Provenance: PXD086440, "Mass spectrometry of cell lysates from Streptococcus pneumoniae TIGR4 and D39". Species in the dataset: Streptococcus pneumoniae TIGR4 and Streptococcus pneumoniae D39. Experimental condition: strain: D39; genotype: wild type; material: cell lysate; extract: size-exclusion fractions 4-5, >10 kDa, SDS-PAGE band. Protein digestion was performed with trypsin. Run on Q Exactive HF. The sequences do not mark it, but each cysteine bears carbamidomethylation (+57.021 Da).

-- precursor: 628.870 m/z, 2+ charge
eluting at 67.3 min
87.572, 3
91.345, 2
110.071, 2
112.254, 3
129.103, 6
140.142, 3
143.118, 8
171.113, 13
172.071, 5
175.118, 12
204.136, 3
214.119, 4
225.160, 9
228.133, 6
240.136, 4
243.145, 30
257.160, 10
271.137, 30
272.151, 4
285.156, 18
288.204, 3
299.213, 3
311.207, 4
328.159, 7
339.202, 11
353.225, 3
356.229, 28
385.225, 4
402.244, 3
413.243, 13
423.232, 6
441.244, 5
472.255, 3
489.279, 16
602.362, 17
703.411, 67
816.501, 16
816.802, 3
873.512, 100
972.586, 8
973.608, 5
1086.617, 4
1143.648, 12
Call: IGGGVGITLSNLR
Probability: 99%
Monoisotopic mass: 1255.7248 Da | Protein's organism: Streptococcus pneumoniae | Residues the ladder does not order: none
Labelled peaks:
87.572, 3 [?]
91.345, 2 [?]
110.071, 2 [?]
112.254, 3 [?]
129.103, 6 [?]
140.142, 3 [?]
143.118, 8 [a2]
171.113, 13 [b2]
172.071, 5 [GGG internal]
175.118, 12 [y1]
204.136, 3 [?]
214.119, 4 [GGV internal]
225.160, 9 [?]
228.133, 6 [b3]
240.136, 4 [?]
243.145, 30 [?]
257.160, 10 [a4]
271.137, 30 [?]
272.151, 4 [?]
285.156, 18 [b4]
288.204, 3 [y2]
299.213, 3 [?]
311.207, 4 [?]
328.159, 7 [?]
339.202, 11 [?]
353.225, 3 [?]
356.229, 28 [?]
385.225, 4 [y3-NH3]
402.244, 3 [y3]
413.243, 13 [?]
423.232, 6 [b6-H2O]
441.244, 5 [b6]
472.255, 3 [y4-NH3]
489.279, 16 [y4]
602.362, 17 [y5]
703.411, 67 [y6]
816.501, 16 [y7]
816.802, 3 [?]
873.512, 100 [y8]
972.586, 8 [y9]
973.608, 5 [?]
1086.617, 4 [y11]
1143.648, 12 [y12]